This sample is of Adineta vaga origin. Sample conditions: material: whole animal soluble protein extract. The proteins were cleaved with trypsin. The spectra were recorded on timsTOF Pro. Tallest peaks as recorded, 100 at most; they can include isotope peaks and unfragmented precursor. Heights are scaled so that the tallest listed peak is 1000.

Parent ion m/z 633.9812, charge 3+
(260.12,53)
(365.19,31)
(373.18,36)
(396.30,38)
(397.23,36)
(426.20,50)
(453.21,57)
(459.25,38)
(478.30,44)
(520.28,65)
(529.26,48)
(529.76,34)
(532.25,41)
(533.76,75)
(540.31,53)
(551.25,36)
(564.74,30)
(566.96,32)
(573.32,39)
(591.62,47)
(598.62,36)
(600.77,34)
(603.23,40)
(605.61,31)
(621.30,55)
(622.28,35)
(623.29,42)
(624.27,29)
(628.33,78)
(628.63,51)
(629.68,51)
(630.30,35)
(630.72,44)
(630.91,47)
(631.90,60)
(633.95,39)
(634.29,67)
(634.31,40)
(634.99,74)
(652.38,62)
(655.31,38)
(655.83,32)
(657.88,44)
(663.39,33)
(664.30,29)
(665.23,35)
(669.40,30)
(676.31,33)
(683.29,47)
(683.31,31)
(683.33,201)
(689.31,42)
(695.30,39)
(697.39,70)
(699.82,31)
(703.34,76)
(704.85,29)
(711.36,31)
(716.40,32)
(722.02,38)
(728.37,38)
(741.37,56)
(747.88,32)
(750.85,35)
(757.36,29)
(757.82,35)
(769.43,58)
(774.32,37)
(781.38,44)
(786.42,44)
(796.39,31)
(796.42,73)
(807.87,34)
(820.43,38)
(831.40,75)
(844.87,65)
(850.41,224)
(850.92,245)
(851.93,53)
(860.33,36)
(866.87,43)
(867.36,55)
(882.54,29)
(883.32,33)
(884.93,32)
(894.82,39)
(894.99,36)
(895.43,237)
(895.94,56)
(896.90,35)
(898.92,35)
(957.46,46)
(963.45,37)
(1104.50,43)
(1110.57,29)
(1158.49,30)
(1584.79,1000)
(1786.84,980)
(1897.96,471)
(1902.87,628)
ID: ISDPDRLFC[Carbamidomethyl]IYMIEK
P(correct): 90%
PTMs: carbamidomethylation on C9 | Precursor error: -2.8 ppm | Matched intensity: 33% | Measured neutral mass: 1898.922 Da
Assignments:
520.28 → y4
683.33 → y5
796.42 → y6
850.41 → y13^2+
884.93 → y14-18^2+
1104.50 → b9
1584.79 → y12
1786.84 → y14